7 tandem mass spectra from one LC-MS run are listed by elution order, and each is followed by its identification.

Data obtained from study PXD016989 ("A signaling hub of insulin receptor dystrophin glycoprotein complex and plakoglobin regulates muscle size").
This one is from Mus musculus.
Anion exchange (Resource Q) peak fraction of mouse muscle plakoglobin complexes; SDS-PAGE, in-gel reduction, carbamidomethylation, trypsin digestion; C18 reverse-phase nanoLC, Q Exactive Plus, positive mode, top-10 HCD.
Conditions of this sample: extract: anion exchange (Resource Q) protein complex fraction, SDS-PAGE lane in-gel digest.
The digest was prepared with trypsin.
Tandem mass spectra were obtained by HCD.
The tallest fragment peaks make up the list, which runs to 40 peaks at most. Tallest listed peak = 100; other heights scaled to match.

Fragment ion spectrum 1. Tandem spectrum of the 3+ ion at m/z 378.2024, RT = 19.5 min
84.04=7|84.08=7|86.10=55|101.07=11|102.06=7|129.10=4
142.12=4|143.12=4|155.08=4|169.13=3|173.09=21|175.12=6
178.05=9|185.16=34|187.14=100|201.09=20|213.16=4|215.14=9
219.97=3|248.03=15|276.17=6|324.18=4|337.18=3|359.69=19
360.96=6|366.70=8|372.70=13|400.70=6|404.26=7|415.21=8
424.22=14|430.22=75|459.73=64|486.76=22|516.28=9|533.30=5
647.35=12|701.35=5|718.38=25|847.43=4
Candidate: TIAEANEKTR, very high, 99%
Modifications: none; Mass error: -2.7 ppm; Explained intensity: 63%; Bonds covered: 9 of 9; Measured neutral mass: 1131.585 Da
Peaks accounted for:
84.04=7 <imm. E-H2O>|84.08=7 <imm. K-NH3>|86.10=55 <imm. L/I>|101.07=11 <none>|102.06=7 <imm. E>|129.10=4 <none>
142.12=4 <none>|143.12=4 <none>|155.08=4 <none>|169.13=3 <none>|173.09=21 <int AE-CO>|175.12=6 <y1>
178.05=9 <none>|185.16=34 <none>|187.14=100 <a2>|201.09=20 <int AE>|213.16=4 <none>|215.14=9 <b2>
219.97=3 <none>|248.03=15 <none>|276.17=6 <y2>|324.18=4 <y5++>|337.18=3 <none>|359.69=19 <y6++>
360.96=6 <none>|366.70=8 <none>|372.70=13 <none>|400.70=6 <none>|404.26=7 <y3>|415.21=8 <none>
424.22=14 <y7++>|430.22=75 <none>|459.73=64 <y8++>|486.76=22 <none>|516.28=9 <y9++>|533.30=5 <y4>
647.35=12 <y5>|701.35=5 <y6-NH3>|718.38=25 <y6>|847.43=4 <y7>

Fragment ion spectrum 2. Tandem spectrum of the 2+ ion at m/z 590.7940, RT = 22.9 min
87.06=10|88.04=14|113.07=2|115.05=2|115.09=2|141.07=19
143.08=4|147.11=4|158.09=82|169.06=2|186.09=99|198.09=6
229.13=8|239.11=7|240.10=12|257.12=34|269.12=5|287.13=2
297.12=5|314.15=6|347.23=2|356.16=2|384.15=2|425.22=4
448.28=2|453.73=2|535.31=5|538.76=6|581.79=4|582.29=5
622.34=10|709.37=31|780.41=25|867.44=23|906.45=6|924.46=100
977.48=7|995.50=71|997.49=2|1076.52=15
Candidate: NAAGSASSSTSLK, very high, 99%
Modifications: none; Mass error: +0.3 ppm; Explained intensity: 89%; Bonds covered: 10 of 12; Measured neutral mass: 1179.573 Da
Peaks accounted for:
87.06=10 <a1>|88.04=14 <none>|113.07=2 <none>|115.05=2 <none>|115.09=2 <int AA-CO>|141.07=19 <none>
143.08=4 <int AA>|147.11=4 <y1>|158.09=82 <a2>|169.06=2 <b2-NH3>|186.09=99 <b2>|198.09=6 <none>
229.13=8 <a3>|239.11=7 <b3-H2O>|240.10=12 <b3-NH3>|257.12=34 <b3>|269.12=5 <none>|287.13=2 <int AAGS>
297.12=5 <b4-NH3>|314.15=6 <b4>|347.23=2 <y3>|356.16=2 <none>|384.15=2 <b5-NH3>|425.22=4 <y9-H2O++>
448.28=2 <y4>|453.73=2 <y10-H2O++>|535.31=5 <y5>|538.76=6 <none>|581.79=4 <p-H2O++>|582.29=5 <p-NH3++>
622.34=10 <y6>|709.37=31 <y7>|780.41=25 <y8>|867.44=23 <y9>|906.45=6 <y10-H2O>|924.46=100 <y10>
977.48=7 <y11-H2O>|995.50=71 <y11>|997.49=2 <none>|1076.52=15 <none>

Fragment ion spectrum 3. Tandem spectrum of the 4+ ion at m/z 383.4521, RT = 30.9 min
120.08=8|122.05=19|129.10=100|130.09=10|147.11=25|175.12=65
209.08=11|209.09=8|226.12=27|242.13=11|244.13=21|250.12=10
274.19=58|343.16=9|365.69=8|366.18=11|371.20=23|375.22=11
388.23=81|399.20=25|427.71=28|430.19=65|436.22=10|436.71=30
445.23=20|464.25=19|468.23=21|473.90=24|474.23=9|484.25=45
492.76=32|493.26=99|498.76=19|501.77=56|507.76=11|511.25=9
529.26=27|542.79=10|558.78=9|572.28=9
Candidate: DKGEVIRESENVR, very high, 99%
Modifications: none; Mass error: -0.3 ppm; Explained intensity: 64%; Bonds covered: 9 of 12; Measured neutral mass: 1529.779 Da
Peaks accounted for:
120.08=8 <none>|122.05=19 <none>|129.10=100 <none>|130.09=10 <none>|147.11=25 <none>|175.12=65 <y1>
209.08=11 <none>|209.09=8 <none>|226.12=27 <b2-H2O>|242.13=11 <none>|244.13=21 <b2>|250.12=10 <none>
274.19=58 <y2>|343.16=9 <int ENV>|365.69=8 <none>|366.18=11 <none>|371.20=23 <y3-NH3>|375.22=11 <none>
388.23=81 <y3>|399.20=25 <none>|427.71=28 <none>|430.19=65 <b4>|436.22=10 <y7-H2O++>|436.71=30 <y7-NH3++>
445.23=20 <y7++>|464.25=19 <b8++>|468.23=21 <none>|473.90=24 <none>|474.23=9 <none>|484.25=45 <none>
492.76=32 <y8-H2O++>|493.26=99 <y8-NH3++>|498.76=19 <b9-H2O++>|501.77=56 <y8++>|507.76=11 <b9++>|511.25=9 <b5-H2O>
529.26=27 <b5>|542.79=10 <y9-NH3++>|558.78=9 <none>|572.28=9 <b10++>

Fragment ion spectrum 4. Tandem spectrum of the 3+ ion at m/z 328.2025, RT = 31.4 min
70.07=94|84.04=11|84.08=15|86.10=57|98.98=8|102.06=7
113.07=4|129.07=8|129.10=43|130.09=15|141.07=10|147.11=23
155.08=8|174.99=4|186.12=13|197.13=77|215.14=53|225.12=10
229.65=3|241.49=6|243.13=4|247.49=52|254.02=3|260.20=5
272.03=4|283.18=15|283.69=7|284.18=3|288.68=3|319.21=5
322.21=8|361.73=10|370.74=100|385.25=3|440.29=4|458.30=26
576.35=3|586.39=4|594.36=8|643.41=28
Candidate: ELPGKPTIK, very high, 99%
Modifications: none; Mass error: -0.2 ppm; Explained intensity: 80%; Bonds covered: 6 of 8; Measured neutral mass: 981.586 Da
Peaks accounted for:
70.07=94 <imm. P>|84.04=11 <imm. E-H2O>|84.08=15 <imm. K-NH3>|86.10=57 <imm. L/I>|98.98=8 <none>|102.06=7 <a1>
113.07=4 <none>|129.07=8 <none>|129.10=43 <y1-H2O>|130.09=15 <y1-NH3>|141.07=10 <none>|147.11=23 <y1>
155.08=8 <int PG>|174.99=4 <none>|186.12=13 <int GK>|197.13=77 <none>|215.14=53 <a2>|225.12=10 <b2-H2O>
229.65=3 <y4++>|241.49=6 <none>|243.13=4 <b2>|247.49=52 <y7+++>|254.02=3 <none>|260.20=5 <y2>
272.03=4 <none>|283.18=15 <int PGK>|283.69=7 <none>|284.18=3 <none>|288.68=3 <none>|319.21=5 <none>
322.21=8 <y6++>|361.73=10 <y7-H2O++>|370.74=100 <y7++>|385.25=3 <none>|440.29=4 <none>|458.30=26 <y4>
576.35=3 <none>|586.39=4 <y5>|594.36=8 <int PGKPTI>|643.41=28 <y6>

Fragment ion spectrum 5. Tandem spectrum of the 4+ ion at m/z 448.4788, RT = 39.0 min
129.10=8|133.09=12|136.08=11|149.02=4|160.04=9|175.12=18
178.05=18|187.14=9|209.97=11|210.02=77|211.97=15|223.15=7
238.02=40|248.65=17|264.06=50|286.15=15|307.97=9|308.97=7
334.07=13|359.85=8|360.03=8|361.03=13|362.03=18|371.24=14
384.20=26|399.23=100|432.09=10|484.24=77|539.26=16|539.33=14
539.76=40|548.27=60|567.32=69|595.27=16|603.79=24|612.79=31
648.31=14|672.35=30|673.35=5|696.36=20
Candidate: RELPAEQAEYC[Carbamidomethyl]IRR, very high, 99%
Modifications: carbamidomethylation on C11; Mass error: -1.8 ppm; Explained intensity: 57%; Bonds covered: 8 of 13; Measured neutral mass: 1789.886 Da
Peaks accounted for:
129.10=8 <none>|133.09=12 <none>|136.08=11 <imm. Y>|149.02=4 <none>|160.04=9 <none>|175.12=18 <y1>
178.05=18 <none>|187.14=9 <none>|209.97=11 <none>|210.02=77 <none>|211.97=15 <none>|223.15=7 <none>
238.02=40 <none>|248.65=17 <b4++>|264.06=50 <none>|286.15=15 <b2>|307.97=9 <none>|308.97=7 <none>
334.07=13 <none>|359.85=8 <none>|360.03=8 <none>|361.03=13 <none>|362.03=18 <none>|371.24=14 <a3>
384.20=26 <y5++>|399.23=100 <b3>|432.09=10 <none>|484.24=77 <y7++>|539.26=16 <none>|539.33=14 <a5>
539.76=40 <y8-NH3++>|548.27=60 <y8++>|567.32=69 <b5>|595.27=16 <none>|603.79=24 <y9-H2O++>|612.79=31 <y9++>
648.31=14 <y10++>|672.35=30 <none>|673.35=5 <none>|696.36=20 <b6>

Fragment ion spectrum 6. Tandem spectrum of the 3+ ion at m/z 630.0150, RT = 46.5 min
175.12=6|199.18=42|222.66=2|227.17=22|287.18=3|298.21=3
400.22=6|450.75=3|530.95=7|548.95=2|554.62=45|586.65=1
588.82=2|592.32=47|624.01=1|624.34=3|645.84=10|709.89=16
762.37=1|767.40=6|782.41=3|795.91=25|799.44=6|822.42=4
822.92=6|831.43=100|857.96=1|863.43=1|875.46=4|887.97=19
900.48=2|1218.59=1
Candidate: ILAGDKNYITPEELRR, very high, 99%
Modifications: none; Mass error: +0.9 ppm; Explained intensity: 98%; Bonds covered: 13 of 15; Measured neutral mass: 1887.023 Da
Peaks accounted for:
175.12=6 <y1>|199.18=42 <a2>|222.66=2 <y3++>|227.17=22 <b2>|287.18=3 <y4++>|298.21=3 <b3>
400.22=6 <y6++>|450.75=3 <y7++>|530.95=7 <y13+++>|548.95=2 <none>|554.62=45 <y14+++>|586.65=1 <none>
588.82=2 <y9++>|592.32=47 <y15+++>|624.01=1 <p-H2O+++>|624.34=3 <p-NH3+++>|645.84=10 <y10++>|709.89=16 <y11++>
762.37=1 <none>|767.40=6 <y12++>|782.41=3 <y6-NH3>|795.91=25 <y13++>|799.44=6 <y6>|822.42=4 <y14-H2O++>
822.92=6 <y14-NH3++>|831.43=100 <y14++>|857.96=1 <none>|863.43=1 <none>|875.46=4 <b8>|887.97=19 <y15++>
900.48=2 <y7>|1218.59=1 <none>

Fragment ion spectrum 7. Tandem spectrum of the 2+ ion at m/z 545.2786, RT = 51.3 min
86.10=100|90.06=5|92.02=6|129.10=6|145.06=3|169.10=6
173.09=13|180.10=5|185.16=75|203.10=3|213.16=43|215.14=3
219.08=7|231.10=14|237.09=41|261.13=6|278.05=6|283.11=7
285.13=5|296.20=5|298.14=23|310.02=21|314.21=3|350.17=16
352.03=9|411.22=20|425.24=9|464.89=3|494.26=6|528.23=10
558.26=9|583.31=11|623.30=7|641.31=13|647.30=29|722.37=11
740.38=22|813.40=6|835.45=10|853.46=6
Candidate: LVTEPAEIM[Oxidation]A, very high, 99%
Modifications: oxidation on M9; Mass error: +0.3 ppm; Explained intensity: 82%; Bonds covered: 6 of 9; Measured neutral mass: 1088.543 Da
Peaks accounted for:
86.10=100 <imm. L/I>|90.06=5 <y1>|92.02=6 <none>|129.10=6 <none>|145.06=3 <none>|169.10=6 <int PA>
173.09=13 <y2-CH4SO>|180.10=5 <none>|185.16=75 <a2>|203.10=3 <int TE-CO>|213.16=43 <b2>|215.14=3 <none>
219.08=7 <y2-H2O>|231.10=14 <int TE>|237.09=41 <y2>|261.13=6 <int IM[Oxidation]>|278.05=6 <none>|283.11=7 <none>
285.13=5 <none>|296.20=5 <b3-H2O>|298.14=23 <int EPA>|310.02=21 <none>|314.21=3 <b3>|350.17=16 <y3>
352.03=9 <none>|411.22=20 <int PAEI>|425.24=9 <b4-H2O>|464.89=3 <none>|494.26=6 <none>|528.23=10 <none>
558.26=9 <int PAEIM[Oxidation]>|583.31=11 <y6-CH4SO>|623.30=7 <none>|641.31=13 <none>|647.30=29 <y6>|722.37=11 <b7-H2O>
740.38=22 <b7>|813.40=6 <y8-CH4SO>|835.45=10 <b8-H2O>|853.46=6 <b8>